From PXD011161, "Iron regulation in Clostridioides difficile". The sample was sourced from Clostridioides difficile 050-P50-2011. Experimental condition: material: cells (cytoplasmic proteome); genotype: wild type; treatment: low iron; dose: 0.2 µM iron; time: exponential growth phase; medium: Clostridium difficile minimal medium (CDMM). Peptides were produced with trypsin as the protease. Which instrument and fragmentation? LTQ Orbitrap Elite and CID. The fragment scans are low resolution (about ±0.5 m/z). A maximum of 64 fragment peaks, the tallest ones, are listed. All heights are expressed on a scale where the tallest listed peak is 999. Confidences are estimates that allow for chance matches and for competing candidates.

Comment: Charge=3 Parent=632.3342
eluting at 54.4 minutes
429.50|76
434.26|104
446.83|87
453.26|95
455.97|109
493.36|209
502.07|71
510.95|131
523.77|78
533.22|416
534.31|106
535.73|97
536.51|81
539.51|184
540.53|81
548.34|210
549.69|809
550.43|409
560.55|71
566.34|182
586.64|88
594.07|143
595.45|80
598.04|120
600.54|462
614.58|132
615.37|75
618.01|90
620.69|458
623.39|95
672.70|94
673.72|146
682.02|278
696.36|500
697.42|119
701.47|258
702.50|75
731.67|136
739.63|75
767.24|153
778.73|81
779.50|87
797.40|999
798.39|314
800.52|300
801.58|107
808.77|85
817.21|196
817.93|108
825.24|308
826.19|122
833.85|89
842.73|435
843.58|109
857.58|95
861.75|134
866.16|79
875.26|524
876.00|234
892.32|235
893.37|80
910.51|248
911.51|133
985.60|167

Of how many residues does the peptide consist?
Length: 18 residues.

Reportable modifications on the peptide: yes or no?
No.

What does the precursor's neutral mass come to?
1893.981 Da, obtained as 3 × (m/z − 1.00728).

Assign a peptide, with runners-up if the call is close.
KYVAAPAVGQLTFDATDK
Assignment confidence: very strong, 99%

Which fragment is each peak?
- y7, 797.40
- b11++, 549.69
- b17++, 875.26
- y6, 696.36
- b12++, 600.54
- b5, 533.22
- y7 isotope, 798.39
- b8, 800.52
- y13++, 682.02
- b7, 701.47
- y8, 910.51
- y10++, 548.34
- b10++, 493.36
- b10, 985.60
- b15++, 767.24
- b14++, 731.67
- y8 isotope, 911.51
- y11++, 598.04
- y6 isotope, 697.42
- y8++, 455.97
- b16++, 817.93
- b8 isotope, 801.58
- b5 isotope, 534.31
- y4, 434.26
- b9, 857.58
- b17-H2O++, 866.16
- b9++, 429.50
- b7 isotope, 702.50

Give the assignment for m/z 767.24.
You are looking at b15++ at m/z 767.24, which corresponds to the first 15 residues (KYVAAPAVGQLTFDA), charge 2+.

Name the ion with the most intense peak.
mz=797.40; ion=y7; description=the last 7 residues (TFDATDK), charge 1+

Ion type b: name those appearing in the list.
b5, b7, b8, b9, b10, b11, b12, b14, b15, b16 and b17.